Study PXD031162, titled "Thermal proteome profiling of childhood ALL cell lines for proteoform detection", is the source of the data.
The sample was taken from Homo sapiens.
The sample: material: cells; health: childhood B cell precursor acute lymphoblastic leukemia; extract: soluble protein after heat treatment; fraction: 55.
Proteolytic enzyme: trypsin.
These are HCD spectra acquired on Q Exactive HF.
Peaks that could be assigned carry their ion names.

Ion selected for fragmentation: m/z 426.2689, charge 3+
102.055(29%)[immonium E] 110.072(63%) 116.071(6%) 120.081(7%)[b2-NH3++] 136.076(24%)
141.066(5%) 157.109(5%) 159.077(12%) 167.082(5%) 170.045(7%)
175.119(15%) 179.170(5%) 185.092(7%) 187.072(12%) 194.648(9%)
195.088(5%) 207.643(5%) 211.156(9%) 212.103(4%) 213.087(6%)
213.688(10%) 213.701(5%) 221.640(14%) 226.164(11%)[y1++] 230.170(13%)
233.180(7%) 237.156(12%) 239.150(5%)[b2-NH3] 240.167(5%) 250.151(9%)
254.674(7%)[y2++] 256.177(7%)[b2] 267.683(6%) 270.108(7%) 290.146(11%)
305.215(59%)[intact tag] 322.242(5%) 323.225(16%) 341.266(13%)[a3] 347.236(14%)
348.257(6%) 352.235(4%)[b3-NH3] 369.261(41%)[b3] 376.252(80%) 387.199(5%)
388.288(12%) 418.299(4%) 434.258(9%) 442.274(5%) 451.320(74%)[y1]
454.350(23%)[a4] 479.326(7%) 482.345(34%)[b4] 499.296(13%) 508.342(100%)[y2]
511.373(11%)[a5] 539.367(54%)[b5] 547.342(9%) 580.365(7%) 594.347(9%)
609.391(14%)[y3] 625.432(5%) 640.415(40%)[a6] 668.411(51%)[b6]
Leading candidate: RVLLGETGK[+304.2071] [0.99]
Elemental formula: C50[13C]7H102N14[15N]2O16 | Calculated monoisotopic mass: 1275.7835 Da | Explained intensity: 54% | Protein match: Small ribosomal subunit protein uS17 (RPS11, P62280) | Protein's organism: Homo sapiens | Precursor neutral mass: 1275.785 Da